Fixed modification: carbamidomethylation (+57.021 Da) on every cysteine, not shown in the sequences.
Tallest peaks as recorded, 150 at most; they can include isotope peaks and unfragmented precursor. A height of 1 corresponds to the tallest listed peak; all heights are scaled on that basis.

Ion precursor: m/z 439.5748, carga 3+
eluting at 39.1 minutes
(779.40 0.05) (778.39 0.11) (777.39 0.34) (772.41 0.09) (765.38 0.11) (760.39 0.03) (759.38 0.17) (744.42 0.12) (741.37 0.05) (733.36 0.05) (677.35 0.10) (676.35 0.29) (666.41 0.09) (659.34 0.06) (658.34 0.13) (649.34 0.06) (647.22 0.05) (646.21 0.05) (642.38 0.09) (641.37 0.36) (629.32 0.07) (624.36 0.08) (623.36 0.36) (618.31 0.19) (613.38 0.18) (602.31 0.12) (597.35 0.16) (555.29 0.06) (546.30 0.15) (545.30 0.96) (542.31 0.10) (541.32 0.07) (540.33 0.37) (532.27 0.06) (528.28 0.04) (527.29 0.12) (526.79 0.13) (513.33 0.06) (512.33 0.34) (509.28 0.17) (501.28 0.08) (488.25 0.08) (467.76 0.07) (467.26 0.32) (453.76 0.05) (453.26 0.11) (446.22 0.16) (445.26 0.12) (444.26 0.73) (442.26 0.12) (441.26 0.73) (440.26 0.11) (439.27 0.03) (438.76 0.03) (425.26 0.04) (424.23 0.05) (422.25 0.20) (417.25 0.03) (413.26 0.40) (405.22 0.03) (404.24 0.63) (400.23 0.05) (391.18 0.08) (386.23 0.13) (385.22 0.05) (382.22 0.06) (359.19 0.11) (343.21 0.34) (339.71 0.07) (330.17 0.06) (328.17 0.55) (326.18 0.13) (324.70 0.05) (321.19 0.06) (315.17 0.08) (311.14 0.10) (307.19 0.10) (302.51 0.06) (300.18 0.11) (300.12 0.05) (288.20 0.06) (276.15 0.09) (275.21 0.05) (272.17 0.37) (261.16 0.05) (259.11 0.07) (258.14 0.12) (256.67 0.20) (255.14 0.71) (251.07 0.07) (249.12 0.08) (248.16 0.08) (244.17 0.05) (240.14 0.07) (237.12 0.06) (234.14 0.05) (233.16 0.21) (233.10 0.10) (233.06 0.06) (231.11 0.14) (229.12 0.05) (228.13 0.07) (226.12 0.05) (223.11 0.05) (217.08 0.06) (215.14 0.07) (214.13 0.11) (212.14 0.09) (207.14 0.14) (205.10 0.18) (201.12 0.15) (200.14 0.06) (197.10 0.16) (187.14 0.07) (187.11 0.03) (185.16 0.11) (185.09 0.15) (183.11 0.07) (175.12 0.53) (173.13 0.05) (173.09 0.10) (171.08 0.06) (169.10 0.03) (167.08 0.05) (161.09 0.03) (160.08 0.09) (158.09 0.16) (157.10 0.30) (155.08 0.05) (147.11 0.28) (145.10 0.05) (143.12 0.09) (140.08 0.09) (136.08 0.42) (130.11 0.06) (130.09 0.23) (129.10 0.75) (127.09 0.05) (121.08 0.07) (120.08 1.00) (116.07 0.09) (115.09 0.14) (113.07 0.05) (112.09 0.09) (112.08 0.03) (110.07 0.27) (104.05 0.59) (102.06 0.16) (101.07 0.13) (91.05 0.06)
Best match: GRNLVTMTTAPR
Confidence: 0.99
Elemental formula: C54H97N19O17S | Theoretical neutral mass: 1315.7031 Da | Error: -0.4 ppm | Share of listed intensity explained: 50% | Bond coverage: 10 of 11 | Protein match: Amine oxidase [copper-containing] 3 (AOC3, Q16853) | Residues: 205-216 | Precursor neutral mass: 1315.703 Da
Annotation:
ion	m/z
Imm-M	104.05
Imm-R-NH3	112.09
int. TA-CO	145.10
int. TA-H2O	155.08
y1-NH3	158.09
int. AP	169.10
int. TA	173.09
int. VT-CO	173.13
y1	175.12
int. VT-H2O	183.11
b2-NH3	197.10
int. NL-CO	200.14
int. VT	201.12
int. TM-CO	205.10
b2	214.13
int. NL	228.13
int. TM	233.10
y2-NH3	255.14
y2	272.17
a3	300.18
b3-NH3	311.14
b6^2	321.19
y3-NH3	326.18
b3	328.17
y6-NH3^2	330.17
y3	343.21
a4	413.26
b4-NH3	424.23
b4	441.26
b4 13C	442.26
y4	444.26
y4 13C	445.26
a5	512.33
a5 13C	513.33
b5	540.33
y5	545.30
y5 13C	546.30
a6	613.38
b6-H2O	623.36
b6	641.37
b6 13C	642.38
y6-H2O	658.34
y6-H2O 13C	659.34
y6	676.35
y6 13C	677.35
a7	744.42
y7-H2O	759.38
y7-H2O 13C	760.39
b7	772.41
y7	777.39
y7 13C	778.39

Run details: The sample comes from Homo sapiens. Proteolysis: trypsin. The experiment used HCD for fragmentation.